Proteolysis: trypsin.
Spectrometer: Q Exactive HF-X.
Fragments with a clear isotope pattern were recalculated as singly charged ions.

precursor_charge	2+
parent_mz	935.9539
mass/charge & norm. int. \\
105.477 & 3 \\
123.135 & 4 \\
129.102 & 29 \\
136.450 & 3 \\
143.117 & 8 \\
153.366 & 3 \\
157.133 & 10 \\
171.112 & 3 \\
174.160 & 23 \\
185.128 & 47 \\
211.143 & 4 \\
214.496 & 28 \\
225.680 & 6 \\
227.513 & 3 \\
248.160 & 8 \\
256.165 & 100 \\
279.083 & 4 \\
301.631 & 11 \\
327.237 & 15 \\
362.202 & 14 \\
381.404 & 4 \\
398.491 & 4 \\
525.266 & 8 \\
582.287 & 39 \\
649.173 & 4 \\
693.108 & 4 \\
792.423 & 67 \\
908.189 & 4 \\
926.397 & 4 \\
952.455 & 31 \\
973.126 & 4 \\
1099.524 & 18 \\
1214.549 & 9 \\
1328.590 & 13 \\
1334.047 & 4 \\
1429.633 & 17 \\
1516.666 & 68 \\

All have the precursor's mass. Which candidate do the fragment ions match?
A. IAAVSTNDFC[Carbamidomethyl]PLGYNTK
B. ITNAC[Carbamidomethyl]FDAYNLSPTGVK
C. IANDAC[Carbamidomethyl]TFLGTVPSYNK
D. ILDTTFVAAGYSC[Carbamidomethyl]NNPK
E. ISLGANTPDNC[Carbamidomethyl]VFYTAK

The answer is A, IAAVSTNDFC[Carbamidomethyl]PLGYNTK. Matching the b and y ions to the spectrum gives 13 for A, 0 for B, 1 for C, 0 for D and 2 for E.

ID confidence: 0.99
Assigned peaks: {"y1-H2O": 129.102, "internal AV-CO": 143.117, "a2": 157.133, "internal AV": 171.112, "b2": 185.128, "internal PL": 211.143, "y2": 248.160, "b3": 256.165, "y3": 362.202, "y4": 525.266, "y5": 582.287, "y7": 792.423, "y8": 952.455, "y9": 1099.524, "y10": 1214.549, "y11": 1328.590, "y12": 1429.633, "y13": 1516.666}